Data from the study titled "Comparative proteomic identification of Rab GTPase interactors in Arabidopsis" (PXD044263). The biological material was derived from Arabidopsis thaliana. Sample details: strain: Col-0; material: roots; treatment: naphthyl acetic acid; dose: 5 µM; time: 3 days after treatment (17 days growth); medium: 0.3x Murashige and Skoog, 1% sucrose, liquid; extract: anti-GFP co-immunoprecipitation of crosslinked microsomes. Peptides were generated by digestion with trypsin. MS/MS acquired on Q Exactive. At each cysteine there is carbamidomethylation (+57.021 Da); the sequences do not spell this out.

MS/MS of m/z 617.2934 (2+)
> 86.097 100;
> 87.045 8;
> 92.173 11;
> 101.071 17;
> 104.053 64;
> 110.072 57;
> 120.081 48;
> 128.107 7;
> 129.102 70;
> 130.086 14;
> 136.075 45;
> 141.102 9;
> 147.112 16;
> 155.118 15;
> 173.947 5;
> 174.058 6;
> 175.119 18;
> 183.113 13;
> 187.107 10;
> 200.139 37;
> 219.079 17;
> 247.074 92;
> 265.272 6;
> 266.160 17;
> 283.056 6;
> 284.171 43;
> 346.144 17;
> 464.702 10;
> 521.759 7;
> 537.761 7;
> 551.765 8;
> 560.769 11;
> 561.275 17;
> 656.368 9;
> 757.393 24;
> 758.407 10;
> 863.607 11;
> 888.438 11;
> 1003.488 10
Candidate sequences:
1. MDVMTGLAMHK [99%]
Elemental formula: C51H88N14O15S3
Mass error: +0.5 ppm
Bond coverage: 7 of 10
Observed mass: 1232.572 Da
Residues the ladder does not order: G6-M9
Interpreted peaks: 147.112: y1; 284.171: y2; 656.368: y6; 757.393: y7; 888.438: y8; 551.765: y10²⁺; 247.074: b2; 346.144: b3; 129.102: y1-H2O; 130.086: y1-NH3; 266.160: y2-H2O; 219.079: a2; 86.097: Imm-L/I; 104.053: Imm-M; 110.072: Imm-H